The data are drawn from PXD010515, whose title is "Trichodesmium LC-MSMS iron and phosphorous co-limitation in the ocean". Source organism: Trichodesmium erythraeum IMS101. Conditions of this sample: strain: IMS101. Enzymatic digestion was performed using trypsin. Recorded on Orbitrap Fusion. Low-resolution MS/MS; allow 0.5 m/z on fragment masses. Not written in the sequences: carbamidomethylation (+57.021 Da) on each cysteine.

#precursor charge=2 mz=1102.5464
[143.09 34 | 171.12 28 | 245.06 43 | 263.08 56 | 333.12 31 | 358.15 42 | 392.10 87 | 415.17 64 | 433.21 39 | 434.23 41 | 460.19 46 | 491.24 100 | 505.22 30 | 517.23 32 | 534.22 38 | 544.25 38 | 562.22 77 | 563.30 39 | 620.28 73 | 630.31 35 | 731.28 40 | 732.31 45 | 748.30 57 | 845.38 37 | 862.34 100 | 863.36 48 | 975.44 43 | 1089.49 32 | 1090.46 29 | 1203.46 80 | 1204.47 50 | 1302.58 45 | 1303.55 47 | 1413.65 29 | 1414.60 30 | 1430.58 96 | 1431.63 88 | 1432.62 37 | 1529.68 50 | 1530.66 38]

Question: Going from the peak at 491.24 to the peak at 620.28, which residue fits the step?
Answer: They sit 129.04 apart, and that matches glutamate (E) (residue mass 129.04).

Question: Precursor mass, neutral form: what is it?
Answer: M = (m/z − 1.00728) × 2 = 2203.078 Da.

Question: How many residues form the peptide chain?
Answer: 21 residues in total.

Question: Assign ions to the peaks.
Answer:
491.24,y_5
862.34,y_8
1430.58,y_14
1431.63,y_14 13C
1203.46,y_11
562.22,b_5
620.28,y_6
415.17,b_4-H2O
748.30,y_7
1529.68,y_15
1204.47,y_11 13C
863.36,y_8 13C
1302.58,y_12
975.44,y_9
434.23,y_4
433.21,b_4
1530.66,y_15 13C
534.22,a_5
544.25,b_5-H2O
143.09,a_2
1089.49,y_10
333.12,y_3
1414.60,y_14-NH3 13C
1413.65,y_14-NH3
171.12,b_2

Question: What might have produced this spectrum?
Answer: GIFDEIVGAVNNLNQEGTGEK - 0.99